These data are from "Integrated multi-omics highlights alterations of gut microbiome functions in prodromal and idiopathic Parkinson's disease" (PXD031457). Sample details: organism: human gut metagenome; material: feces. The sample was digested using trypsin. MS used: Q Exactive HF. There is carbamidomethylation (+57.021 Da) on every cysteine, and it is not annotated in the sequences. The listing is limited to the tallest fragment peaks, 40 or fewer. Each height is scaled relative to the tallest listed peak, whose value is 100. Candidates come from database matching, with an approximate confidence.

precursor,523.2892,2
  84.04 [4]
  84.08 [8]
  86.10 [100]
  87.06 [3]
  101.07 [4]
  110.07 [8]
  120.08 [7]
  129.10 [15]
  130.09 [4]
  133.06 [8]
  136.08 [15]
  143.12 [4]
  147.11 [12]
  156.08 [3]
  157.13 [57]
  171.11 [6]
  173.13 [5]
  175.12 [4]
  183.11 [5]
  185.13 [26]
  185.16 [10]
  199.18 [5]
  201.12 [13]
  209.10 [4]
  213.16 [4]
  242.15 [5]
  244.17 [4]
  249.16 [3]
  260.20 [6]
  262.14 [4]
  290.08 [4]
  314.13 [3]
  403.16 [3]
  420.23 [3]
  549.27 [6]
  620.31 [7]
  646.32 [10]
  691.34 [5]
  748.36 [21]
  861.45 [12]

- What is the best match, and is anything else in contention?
  AILGAACELK
Confidence: secure, 99%

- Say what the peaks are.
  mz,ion
84.04,imm E-H2O
84.08,imm K-NH3
86.10,imm L/I
129.10,y1-H2O
130.09,y1-NH3
143.12,internal-LG-CO
147.11,y1
157.13,a2
171.11,internal-LG
185.13,b2
242.15,internal-LGA
260.20,y2
290.08,internal-CE
549.27,y4
620.31,y5
691.34,y6
748.36,y7
861.45,y8